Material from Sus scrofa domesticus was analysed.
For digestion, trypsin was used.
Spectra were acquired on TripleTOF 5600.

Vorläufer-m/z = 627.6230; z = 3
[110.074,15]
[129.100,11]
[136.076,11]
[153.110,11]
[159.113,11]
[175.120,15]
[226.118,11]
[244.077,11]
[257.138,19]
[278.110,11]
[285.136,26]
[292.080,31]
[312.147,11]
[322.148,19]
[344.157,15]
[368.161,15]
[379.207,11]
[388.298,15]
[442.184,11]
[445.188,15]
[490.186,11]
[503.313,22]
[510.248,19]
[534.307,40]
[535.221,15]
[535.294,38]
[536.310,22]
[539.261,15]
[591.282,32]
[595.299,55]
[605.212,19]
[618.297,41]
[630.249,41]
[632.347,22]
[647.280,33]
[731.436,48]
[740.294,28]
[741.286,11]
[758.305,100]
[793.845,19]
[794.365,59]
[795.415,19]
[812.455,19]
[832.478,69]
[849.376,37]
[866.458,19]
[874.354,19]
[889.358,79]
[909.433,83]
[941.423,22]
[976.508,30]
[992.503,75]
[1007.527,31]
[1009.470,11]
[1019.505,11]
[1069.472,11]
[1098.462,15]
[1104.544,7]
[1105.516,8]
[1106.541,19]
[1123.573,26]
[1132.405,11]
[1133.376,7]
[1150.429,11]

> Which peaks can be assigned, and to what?
388.298,y3 +IKK
503.313,y4 +D
731.436,y6 +VE
832.478,y7 +T
992.503,y8 +C[Carbamidomethyl]
285.136,b2 +HF
630.249,b5 +TED
758.305,b6 +Q
889.358,b7 +M
445.188,b7 2+
1150.429,b9 +C[Carbamidomethyl]T
1105.516,y9-H2O
1106.541,y9-NH3
740.294,b6-H2O
741.286,b6-NH3
1132.405,b9-H2O
257.138,a2
110.074,Imm-H

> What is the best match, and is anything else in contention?
HFTEDQMC[Carbamidomethyl]TVEDIKK (0.99)

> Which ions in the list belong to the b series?
b2, b5, b6, b7 and b9.